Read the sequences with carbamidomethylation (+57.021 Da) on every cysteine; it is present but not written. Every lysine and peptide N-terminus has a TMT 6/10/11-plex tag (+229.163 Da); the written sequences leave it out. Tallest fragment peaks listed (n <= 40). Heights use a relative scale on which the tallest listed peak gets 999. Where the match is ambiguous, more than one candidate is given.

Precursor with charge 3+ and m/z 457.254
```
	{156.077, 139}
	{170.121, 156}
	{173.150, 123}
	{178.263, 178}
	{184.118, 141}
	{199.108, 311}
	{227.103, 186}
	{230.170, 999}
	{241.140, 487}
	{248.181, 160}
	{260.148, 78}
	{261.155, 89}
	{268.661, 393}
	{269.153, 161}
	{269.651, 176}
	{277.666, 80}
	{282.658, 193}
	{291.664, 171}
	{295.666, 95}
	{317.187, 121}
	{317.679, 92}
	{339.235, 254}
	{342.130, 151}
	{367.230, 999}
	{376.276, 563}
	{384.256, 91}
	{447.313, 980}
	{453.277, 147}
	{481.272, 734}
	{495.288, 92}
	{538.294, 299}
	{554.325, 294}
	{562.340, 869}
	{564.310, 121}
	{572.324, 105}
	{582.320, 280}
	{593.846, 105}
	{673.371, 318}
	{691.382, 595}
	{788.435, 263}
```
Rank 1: HNTPEDAK - very high, 99%
Modified residues: only the fixed ones
Formula: C53[13C]8H98N14[15N]2O19
Calculated mass: 1368.7403 Da
Share of listed intensity explained: 77%
Bonds covered: 7 of 7
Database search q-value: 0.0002
Order not shown by the fragments: none
Matched peaks:
b1^2	184.118
internal TP	199.108
internal PE	227.103
tag ion	230.170
b2^2	241.140
b3-18^2	282.658
b3^2	291.664
a1	339.235
internal PED	342.130
b1	367.230
y1	376.276
y2	447.313
a2	453.277
b2	481.272
a3	554.325
y3	562.340
b3-18	564.310
b3	582.320
y4-18	673.371
y4	691.382
y5	788.435

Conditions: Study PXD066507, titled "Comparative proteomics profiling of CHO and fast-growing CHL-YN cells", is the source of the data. The sample was taken from Cricetulus griseus. The study compares the proteomes of antibody-producing Chinese hamster lung (CHL-YN) cells, antibody-producing CHO-K1 cells and Chinese hamster lung tissue. The aim is to find which features of the fast-growing CHL-YN host come from the tissue and which are unique to the cell line. Biological triplicates of each group were TMT10plex-labelled, pooled and fractionated into 24 fractions, so each run holds all groups. Conditions of this sample: tmt channels: CHO-K1-IgG cells, CHL-YN-IgG cells, lung tissue (triplicates); fraction: 12. The enzyme used for digestion was trypsin. Fragmentation was carried out by HCD, with Orbitrap Fusion Lumos as the instrument.